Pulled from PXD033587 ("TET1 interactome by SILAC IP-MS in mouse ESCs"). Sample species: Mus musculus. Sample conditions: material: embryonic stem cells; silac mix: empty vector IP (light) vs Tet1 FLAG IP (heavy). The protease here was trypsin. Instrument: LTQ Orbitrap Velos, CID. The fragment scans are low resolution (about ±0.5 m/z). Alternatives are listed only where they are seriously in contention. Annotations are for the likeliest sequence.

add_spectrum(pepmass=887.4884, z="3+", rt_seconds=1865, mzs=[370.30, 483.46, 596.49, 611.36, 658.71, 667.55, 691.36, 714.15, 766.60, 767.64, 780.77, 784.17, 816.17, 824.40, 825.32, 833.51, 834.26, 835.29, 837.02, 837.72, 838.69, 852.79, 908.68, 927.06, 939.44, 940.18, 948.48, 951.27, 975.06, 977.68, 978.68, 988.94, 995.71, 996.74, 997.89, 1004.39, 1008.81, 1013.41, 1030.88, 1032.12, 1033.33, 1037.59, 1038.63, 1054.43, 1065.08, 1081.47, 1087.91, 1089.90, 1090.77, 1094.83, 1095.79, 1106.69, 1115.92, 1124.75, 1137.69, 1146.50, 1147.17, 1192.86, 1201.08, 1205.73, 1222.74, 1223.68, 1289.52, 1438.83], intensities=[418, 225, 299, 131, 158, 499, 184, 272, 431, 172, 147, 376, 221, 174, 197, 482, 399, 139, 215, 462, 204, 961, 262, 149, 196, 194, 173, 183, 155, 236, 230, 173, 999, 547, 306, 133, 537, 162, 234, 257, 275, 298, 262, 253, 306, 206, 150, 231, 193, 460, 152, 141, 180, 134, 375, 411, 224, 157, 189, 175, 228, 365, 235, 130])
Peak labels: 370.30 y_3; 483.46 y_4; 596.49 y_5; 667.55 y_6; 766.60 y_7; 837.72 y_8; 908.68 y_9; 995.71 y_10; 1094.83 y_11; 1222.74 y_12; 1037.59 b_10; 1124.75 b_11; 1223.68 b_12; 1438.83 b_14; 784.17 b_15++; 833.51 b_16++; 1033.33 b_21++; 1089.90 b_22++; 1146.50 b_23++; 977.68 y_10-H2O; 1106.69 b_11-H2O; 1205.73 b_12-H2O or y_12-NH3; 767.64 y_7 isotope; 838.69 y_8 isotope; 996.74 y_10 isotope; 1095.79 y_11 isotope
Putative peptide: ALSSHVSQQVSVSQQVSAAVALLSQK[Label:13C(6)15N(2)] [firm]
Chemical formula: C107[13C]6H194N32[15N]2O39 | Share of listed intensity explained: 49% | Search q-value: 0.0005 | Organism: Mus musculus